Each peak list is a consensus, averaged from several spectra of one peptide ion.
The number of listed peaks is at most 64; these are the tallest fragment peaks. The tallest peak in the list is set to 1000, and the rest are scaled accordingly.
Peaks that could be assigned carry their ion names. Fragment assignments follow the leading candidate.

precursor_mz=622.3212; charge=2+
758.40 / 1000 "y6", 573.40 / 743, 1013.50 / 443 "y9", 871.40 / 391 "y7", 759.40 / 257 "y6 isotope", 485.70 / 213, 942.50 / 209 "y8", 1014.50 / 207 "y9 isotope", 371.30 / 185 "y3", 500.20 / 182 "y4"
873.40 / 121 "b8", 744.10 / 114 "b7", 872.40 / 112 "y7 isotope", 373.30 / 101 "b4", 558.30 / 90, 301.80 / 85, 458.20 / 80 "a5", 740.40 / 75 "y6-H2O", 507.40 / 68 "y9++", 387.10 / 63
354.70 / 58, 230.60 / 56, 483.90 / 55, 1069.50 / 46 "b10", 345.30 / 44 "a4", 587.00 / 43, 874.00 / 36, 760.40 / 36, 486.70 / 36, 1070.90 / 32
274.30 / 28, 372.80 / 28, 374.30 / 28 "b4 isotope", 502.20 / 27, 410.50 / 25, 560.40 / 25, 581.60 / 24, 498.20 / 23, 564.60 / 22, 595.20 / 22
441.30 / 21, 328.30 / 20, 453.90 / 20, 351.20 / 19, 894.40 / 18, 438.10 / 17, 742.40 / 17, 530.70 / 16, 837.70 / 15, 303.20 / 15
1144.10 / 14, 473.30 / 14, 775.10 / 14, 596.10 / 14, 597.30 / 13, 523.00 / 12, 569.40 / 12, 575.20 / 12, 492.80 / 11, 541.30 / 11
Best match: VMAAIEEEPVR
Probability: 99%
Mods: none
Molecular formula: C53H90N14O18S
Share of listed intensity explained: 64%
Bonds covered: 7 of 10
From protein: Anti-sigma-E factor RseA (rseA, P0AFX7)
Residues: 59-69
Stretches of unproven order: V1-M2, P9-V10

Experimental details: Sample source (organism): Escherichia coli. The fragments were produced by CID. Expect fragment mass errors of up to 0.5 m/z.